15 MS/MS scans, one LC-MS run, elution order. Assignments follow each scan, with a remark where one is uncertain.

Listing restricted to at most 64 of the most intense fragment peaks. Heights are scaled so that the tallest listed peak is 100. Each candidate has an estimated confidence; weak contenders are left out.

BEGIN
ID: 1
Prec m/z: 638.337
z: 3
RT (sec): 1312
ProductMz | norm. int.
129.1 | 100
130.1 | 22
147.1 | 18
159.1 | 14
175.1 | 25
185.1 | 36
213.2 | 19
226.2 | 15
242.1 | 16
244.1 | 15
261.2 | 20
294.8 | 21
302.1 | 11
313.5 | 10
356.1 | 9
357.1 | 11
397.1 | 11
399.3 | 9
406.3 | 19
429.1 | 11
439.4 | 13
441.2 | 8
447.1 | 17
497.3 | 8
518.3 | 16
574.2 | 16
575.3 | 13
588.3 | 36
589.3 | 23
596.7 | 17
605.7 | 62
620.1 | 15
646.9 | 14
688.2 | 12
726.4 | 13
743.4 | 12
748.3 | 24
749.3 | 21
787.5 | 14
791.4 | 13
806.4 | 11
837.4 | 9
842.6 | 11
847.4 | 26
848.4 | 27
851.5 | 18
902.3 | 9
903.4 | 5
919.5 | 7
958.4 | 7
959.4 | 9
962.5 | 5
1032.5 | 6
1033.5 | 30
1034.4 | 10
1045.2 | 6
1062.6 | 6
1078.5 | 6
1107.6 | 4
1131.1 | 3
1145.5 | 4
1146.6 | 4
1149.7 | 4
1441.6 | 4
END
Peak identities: nothing assigned
Candidates: not identified

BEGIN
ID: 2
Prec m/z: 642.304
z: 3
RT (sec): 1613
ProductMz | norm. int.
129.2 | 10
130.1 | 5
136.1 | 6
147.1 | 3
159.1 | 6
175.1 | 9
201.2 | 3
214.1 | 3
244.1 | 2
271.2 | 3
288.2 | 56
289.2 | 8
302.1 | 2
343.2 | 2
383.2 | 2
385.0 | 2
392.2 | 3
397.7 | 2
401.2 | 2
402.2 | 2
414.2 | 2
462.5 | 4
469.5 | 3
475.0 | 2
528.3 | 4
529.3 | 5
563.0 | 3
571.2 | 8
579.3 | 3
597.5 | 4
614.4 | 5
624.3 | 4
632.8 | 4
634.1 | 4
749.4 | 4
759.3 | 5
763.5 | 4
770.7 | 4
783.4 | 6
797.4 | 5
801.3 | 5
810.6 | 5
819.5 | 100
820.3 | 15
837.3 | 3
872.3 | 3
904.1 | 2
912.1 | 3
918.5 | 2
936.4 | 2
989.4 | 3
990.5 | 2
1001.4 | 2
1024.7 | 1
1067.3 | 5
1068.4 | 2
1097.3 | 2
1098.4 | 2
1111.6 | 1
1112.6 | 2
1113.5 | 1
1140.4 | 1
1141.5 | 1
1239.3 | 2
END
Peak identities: 175.1 = y1, 288.2 = y2, 563.0 = y9++, 571.2 = b5, 801.3 = b7, 401.2 = b7++, 872.3 = b8, 1001.4 = b9, 579.3 = b10++, 819.5 = b14++, 271.2 = y2-NH3, 136.1 = imm. Y
Candidates:
1. [+42.0106]-AERGDTEAERYTTDIR [90%]

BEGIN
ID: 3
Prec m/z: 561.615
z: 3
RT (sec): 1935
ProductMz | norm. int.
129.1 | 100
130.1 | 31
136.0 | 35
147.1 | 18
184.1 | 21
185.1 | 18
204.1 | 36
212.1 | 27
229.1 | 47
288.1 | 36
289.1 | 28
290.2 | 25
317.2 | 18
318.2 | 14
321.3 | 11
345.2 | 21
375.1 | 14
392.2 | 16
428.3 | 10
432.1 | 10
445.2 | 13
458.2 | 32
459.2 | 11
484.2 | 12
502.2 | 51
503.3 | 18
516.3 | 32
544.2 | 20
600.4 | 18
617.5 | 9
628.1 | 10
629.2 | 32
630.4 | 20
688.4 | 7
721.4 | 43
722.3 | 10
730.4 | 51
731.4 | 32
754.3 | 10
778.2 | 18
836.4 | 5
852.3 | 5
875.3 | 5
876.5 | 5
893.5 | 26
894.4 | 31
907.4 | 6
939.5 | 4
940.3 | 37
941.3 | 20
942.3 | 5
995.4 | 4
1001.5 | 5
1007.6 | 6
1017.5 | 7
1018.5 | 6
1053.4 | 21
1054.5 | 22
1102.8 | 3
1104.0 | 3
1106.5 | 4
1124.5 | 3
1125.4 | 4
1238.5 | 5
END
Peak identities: 147.1 = y1, 204.1 = y2, 502.2 = y5, 617.5 = y6, 721.4 = y12++, 778.2 = y13++, 428.3 = b3, 600.4 = b5, 129.1 = y1-H2O, 484.2 = y5-H2O, 1238.5 = y11-NH3, 136.0 = imm. Y, 503.3 = y5 13C
Candidates:
1. KLWGDRYFDPSNGK [99%]

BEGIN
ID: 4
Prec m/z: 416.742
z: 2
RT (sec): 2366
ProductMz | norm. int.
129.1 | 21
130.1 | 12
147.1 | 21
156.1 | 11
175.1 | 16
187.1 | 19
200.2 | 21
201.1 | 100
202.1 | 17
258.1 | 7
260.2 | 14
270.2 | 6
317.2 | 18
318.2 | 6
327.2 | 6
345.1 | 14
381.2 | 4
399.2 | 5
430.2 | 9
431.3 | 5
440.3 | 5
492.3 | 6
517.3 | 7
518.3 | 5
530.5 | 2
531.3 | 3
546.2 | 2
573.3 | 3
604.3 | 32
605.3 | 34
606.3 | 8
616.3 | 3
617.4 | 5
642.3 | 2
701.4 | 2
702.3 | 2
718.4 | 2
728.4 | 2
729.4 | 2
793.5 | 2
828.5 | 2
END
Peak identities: 147.1 = y1, 260.2 = y2, 317.2 = y3, 430.2 = y4, 517.3 = y5, 604.3 = y6, 573.3 = b6, 129.1 = y1-H2O, 201.1 = a2
Candidates:
1. DISSIGLK [90%]

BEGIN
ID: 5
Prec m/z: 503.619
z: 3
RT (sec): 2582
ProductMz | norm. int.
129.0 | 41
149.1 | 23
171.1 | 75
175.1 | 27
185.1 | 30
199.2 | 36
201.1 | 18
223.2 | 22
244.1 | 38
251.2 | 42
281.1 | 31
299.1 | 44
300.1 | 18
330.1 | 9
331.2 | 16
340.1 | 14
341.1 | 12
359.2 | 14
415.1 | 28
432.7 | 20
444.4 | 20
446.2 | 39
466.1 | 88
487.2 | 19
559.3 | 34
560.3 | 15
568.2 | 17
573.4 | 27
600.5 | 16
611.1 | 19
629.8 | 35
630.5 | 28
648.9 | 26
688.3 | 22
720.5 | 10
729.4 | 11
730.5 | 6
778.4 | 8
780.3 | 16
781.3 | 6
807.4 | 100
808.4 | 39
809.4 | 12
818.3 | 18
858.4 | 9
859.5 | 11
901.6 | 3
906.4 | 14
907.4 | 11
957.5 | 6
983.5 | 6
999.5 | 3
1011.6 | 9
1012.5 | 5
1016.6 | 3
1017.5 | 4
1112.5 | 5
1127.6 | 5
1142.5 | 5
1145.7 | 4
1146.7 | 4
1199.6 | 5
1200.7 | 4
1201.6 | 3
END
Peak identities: nothing assigned
Candidates: unidentified

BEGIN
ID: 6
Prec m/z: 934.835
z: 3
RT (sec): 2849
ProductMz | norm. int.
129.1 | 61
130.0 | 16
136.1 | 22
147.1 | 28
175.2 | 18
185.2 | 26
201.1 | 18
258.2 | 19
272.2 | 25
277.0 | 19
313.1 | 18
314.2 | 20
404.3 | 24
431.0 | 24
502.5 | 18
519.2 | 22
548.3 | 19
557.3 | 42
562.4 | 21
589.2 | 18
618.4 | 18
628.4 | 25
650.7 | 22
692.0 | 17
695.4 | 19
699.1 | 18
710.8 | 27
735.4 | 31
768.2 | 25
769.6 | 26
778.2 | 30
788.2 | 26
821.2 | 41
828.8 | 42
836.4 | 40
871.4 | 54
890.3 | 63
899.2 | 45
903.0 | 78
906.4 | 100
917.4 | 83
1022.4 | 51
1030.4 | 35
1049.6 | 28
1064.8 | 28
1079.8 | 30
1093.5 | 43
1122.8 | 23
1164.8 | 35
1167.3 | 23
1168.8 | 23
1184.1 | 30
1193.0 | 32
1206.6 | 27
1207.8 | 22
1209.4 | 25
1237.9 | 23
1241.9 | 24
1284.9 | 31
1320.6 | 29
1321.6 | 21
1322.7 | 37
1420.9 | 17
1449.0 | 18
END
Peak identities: nothing assigned
Candidates: no confident match

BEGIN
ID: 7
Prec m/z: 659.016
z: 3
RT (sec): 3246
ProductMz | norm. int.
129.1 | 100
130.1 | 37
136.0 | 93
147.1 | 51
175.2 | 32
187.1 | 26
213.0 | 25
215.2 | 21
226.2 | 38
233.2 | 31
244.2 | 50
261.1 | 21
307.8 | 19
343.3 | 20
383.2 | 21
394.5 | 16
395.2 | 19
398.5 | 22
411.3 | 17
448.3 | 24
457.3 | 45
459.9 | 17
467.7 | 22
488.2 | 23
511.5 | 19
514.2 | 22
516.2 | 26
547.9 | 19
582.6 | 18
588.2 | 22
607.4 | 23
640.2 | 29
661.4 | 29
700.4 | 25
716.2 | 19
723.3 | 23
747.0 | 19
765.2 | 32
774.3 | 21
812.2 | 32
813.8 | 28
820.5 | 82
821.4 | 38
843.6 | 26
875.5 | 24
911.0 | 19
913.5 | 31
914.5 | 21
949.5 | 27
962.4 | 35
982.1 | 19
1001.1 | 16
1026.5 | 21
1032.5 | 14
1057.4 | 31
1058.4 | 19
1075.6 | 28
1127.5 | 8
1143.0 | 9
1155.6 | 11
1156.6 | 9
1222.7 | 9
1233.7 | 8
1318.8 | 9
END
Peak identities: 175.2 = y1, 244.2 = y4++, 913.5 = y7, 457.3 = y7++, 1026.5 = y8, 514.2 = y8++, 343.3 = y8+++, 582.6 = y9++, 700.4 = y11++, 774.3 = y12++, 215.2 = b4++, 812.2 = b7, 949.5 = b8
Candidates:
1. M[+15.9949]SHGFVHHIRRNQIAR [30%]
2. M[+15.9949]SHGFVHHIRRNQLAR [30%]
3. VNGRPLEM[+15.9949]IEPATLQYK [15%]

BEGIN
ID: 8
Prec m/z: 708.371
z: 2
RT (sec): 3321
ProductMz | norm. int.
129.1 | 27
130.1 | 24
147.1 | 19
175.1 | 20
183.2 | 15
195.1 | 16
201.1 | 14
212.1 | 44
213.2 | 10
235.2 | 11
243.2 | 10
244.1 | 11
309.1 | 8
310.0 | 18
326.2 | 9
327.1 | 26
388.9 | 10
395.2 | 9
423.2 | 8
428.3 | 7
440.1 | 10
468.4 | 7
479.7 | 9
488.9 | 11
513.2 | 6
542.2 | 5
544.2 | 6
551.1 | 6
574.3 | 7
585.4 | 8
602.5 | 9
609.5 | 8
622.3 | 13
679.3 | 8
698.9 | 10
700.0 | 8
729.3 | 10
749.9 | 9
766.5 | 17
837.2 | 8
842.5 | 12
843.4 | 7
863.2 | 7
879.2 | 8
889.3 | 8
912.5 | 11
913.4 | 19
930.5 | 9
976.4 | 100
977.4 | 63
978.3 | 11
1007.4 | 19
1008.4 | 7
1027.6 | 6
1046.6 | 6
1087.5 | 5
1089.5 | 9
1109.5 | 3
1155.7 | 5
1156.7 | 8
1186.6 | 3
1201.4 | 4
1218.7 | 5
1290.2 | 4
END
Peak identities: 175.1 = y1, 622.3 = y5, 679.3 = y6, 976.4 = y9, 488.9 = y9++, 1089.5 = y10, 212.1 = b2, 327.1 = b3, 1186.6 = y11-H2O, 195.1 = b2-NH3, 309.1 = b3-H2O, 310.0 = b3-NH3, 423.2 = b4-NH3, 440.1 = b4 or y8++, 977.4 = y9 13C
Candidates:
1. NPDIPLSGYVNAR [95%]

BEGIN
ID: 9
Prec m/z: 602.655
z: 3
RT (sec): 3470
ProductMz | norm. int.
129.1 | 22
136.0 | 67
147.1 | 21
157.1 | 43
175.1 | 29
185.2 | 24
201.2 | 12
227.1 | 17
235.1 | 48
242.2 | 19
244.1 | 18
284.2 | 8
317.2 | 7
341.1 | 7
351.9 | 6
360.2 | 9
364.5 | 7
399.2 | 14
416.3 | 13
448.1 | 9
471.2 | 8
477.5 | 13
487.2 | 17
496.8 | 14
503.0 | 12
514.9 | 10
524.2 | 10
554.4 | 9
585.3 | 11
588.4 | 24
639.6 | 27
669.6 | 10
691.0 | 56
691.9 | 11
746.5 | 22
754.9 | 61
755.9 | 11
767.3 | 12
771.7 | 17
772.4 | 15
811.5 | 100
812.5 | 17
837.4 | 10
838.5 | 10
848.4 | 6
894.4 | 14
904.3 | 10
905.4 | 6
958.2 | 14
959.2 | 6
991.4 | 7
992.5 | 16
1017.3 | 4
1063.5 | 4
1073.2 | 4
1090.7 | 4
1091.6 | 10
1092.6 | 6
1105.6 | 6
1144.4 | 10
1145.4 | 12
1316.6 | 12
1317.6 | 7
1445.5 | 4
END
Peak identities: 175.1 = y1, 669.6 = y5, 837.4 = y7, 554.4 = y9++, 639.6 = y11++, 691.0 = y12++, 754.9 = y13++, 811.5 = y14++, 185.2 = b2, 1090.7 = y9-NH3, 157.1 = a2 or y1-H2O
Candidates:
1. AILQCAVNRPAFFAER [98%]

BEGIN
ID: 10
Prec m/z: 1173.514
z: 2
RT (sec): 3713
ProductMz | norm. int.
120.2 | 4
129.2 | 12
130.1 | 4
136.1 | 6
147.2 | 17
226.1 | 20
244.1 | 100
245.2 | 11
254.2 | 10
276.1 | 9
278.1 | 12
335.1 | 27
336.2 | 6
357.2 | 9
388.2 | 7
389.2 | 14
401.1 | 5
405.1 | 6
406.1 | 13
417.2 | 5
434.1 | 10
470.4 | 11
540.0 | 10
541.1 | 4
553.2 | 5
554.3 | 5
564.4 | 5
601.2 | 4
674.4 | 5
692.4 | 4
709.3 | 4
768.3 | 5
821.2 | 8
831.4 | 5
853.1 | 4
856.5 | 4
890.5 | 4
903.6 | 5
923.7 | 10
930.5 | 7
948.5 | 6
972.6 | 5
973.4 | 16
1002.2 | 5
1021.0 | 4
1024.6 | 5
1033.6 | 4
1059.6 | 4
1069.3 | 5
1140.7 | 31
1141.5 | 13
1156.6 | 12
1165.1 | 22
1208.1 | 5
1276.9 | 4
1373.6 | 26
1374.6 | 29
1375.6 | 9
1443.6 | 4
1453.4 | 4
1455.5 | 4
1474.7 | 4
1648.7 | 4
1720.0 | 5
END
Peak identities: nothing assigned
Candidates: unidentified

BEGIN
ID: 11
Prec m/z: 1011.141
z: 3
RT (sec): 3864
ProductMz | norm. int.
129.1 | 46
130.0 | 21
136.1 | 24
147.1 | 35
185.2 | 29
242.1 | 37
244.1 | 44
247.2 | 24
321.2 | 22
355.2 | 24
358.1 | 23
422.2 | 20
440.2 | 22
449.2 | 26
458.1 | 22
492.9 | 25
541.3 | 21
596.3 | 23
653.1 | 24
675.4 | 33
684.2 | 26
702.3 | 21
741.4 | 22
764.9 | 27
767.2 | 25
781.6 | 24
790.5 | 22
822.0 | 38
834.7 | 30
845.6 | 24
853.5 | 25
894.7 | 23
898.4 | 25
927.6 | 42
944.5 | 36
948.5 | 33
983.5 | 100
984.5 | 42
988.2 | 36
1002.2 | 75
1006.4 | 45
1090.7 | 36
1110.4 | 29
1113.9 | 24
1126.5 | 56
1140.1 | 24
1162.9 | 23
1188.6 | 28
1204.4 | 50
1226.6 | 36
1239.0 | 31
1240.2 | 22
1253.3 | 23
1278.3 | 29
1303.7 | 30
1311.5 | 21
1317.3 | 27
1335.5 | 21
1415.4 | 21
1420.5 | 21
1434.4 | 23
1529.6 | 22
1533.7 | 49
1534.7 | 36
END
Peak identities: 147.1 = y1, 321.2 = y3, 422.2 = y4, 1126.5 = y10, 741.4 = b7, 596.3 = b10++, 675.4 = b12++, 1533.7 = b14, 767.2 = b14++, 853.5 = b16++, 790.5 = b22+++, 129.1 = y1-H2O, 1188.6 = y22-H2O++, 944.5 = b18-H2O++, 1434.4 = b27-H2O++, 136.1 = imm. Y, 1534.7 = b14 13C
Candidates:
1. KGDTVHCWYTGTLADGTVFDSNIQTSSK [90%]

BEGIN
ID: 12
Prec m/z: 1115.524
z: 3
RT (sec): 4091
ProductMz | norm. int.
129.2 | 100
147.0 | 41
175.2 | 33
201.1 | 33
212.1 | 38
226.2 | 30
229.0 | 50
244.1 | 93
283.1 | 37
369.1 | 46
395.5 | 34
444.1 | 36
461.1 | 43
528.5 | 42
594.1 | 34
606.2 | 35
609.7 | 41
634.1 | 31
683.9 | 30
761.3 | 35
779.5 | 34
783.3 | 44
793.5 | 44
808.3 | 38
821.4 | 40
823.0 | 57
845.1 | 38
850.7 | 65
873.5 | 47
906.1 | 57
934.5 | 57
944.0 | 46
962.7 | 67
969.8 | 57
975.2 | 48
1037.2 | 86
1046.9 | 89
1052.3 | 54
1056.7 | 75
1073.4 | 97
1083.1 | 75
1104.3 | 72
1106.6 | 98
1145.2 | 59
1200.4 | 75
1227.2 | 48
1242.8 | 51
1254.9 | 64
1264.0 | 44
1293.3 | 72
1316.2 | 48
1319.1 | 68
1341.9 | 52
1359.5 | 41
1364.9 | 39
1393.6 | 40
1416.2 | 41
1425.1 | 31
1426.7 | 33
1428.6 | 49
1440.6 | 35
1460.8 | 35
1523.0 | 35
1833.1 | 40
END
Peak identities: nothing assigned
Candidates: none found

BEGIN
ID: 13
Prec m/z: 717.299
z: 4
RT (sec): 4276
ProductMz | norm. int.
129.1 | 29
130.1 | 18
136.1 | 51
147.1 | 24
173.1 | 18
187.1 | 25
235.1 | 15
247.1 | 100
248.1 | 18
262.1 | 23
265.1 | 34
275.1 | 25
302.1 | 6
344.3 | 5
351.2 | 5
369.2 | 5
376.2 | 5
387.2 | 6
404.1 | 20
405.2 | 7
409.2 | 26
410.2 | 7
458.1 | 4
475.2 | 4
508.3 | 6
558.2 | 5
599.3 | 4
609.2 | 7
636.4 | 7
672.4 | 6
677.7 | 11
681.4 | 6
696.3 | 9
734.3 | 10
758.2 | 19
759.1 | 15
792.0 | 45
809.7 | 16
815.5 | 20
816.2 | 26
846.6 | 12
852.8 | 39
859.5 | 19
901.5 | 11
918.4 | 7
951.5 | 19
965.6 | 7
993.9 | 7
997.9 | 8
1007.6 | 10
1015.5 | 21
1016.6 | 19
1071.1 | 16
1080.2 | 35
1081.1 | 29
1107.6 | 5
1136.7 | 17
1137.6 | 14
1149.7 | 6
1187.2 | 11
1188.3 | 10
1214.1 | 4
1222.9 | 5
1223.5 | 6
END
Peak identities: nothing assigned
Candidates: unassigned

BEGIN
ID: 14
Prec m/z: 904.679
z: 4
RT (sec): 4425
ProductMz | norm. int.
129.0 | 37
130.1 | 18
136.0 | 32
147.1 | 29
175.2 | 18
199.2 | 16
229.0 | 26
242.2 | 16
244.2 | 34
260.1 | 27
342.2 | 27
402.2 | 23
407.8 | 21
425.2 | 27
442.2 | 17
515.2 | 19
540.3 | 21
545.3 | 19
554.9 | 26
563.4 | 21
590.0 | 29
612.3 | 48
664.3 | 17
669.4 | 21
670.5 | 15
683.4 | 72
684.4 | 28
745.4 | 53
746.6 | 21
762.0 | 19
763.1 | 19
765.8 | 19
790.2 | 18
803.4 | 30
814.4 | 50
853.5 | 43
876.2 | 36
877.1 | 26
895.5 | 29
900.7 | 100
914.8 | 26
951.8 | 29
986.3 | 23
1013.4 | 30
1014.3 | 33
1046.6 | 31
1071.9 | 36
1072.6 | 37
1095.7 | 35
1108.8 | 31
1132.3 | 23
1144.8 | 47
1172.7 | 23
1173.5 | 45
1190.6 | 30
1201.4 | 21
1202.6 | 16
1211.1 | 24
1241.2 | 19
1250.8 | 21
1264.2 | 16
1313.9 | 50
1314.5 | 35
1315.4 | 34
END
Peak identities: 175.2 = y1, 545.3 = y5, 814.4 = y8, 407.8 = y8++, 1190.6 = y12, 1014.3 = y20++, 1071.9 = y21++, 1144.8 = y22++, 1211.1 = y23++, 136.0 = b2++, 612.3 = b5, 683.4 = b6, 563.4 = b10++, 664.3 = b12++, 1095.7 = b20++, 129.0 = a1, 342.2 = a3 or b6++, 684.4 = b6 13C
Candidates:
1. RNVELAPEDTAMFDGPLMDSHVSSTTPGDGVITR [90%]

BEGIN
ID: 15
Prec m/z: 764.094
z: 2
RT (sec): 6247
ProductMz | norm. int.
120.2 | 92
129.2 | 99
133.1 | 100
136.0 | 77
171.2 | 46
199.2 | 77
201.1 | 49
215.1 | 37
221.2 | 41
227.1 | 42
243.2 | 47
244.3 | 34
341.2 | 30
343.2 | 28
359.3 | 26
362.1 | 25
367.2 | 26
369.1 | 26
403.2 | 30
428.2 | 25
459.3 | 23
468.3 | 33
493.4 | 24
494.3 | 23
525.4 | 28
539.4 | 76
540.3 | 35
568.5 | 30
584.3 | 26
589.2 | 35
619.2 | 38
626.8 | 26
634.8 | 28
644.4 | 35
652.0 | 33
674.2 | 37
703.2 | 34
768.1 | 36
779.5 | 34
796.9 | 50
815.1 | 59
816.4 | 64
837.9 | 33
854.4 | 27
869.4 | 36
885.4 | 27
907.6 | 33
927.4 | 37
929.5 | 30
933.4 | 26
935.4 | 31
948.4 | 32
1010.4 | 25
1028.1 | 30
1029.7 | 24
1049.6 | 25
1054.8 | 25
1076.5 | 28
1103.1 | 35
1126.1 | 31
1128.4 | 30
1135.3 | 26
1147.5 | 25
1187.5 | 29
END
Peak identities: nothing assigned
Candidates: unassigned

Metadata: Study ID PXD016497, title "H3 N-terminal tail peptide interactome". The sample analysed here came from Xenopus laevis. The digest was prepared with trypsin. Note that the data were acquired on Orbitrap Fusion with HCD fragmentation. MS2 resolution: low (0.5 m/z tolerance).